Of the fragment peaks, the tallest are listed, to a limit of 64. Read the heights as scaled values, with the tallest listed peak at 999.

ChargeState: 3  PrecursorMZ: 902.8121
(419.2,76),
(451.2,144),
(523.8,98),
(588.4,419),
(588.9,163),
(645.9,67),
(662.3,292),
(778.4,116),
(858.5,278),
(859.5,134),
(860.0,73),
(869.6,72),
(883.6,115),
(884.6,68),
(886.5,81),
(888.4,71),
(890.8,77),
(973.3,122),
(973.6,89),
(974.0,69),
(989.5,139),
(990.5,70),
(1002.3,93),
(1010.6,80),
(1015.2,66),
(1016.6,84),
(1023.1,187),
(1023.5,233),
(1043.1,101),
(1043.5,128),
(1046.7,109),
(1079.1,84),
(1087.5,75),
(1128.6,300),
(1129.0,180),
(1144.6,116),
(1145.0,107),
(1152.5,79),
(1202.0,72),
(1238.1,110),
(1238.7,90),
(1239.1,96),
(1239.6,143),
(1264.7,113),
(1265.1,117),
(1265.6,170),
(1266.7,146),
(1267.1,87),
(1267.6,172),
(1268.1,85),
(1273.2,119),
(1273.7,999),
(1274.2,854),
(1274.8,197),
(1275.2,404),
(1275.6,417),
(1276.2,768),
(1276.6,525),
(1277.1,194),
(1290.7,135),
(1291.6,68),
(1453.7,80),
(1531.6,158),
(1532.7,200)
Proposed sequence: (+304.21)-NNEPVMYTYDEYK(+304.21)K(+304.21) 0.99
Modified residues: a TMTpro tag on the N-terminus, a TMTpro tag on K13 and a TMTpro tag on K14
Theoretical neutral mass: 2705.4192 Da
Precursor mass error: -1.8 ppm
Intensity explained: 38%
Cleavages seen: 12 of 13
Source protein: Collagen alpha-1(VIII) chain (COL8A1, P27658)
Protein positions: 681-694
Taxon: Homo sapiens
Neutral mass: 2705.414 Da
Residues the ladder does not order: P4-V5
Peak annotations:
  419.2 b1
  451.2 y1
  523.8 y3^2
  588.4 y4^2
  645.9 y5^2
  662.3 b3
  778.4 y7^2
  858.5 b5
  860.0 y8^2
  883.6 y2
  884.6 y2 M+1
  989.5 b6
  990.5 b6 M+1
  1023.5 y11^2
  1046.7 y3
  1087.5 y12^2
  1128.6 b13^2
  1144.6 y13^2
  1152.5 b7
  1273.7 y5-17
  1290.7 y5
  1291.6 y5 M+1
  1453.7 y6
  1531.6 b10

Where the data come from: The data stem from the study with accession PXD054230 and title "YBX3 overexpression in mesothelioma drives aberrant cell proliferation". Sample: Homo sapiens. Protease: trypsin. Tandem mass spectra were obtained on Orbitrap Fusion Lumos by means of CID fragmentation. MS2 resolution: low (0.5 m/z tolerance).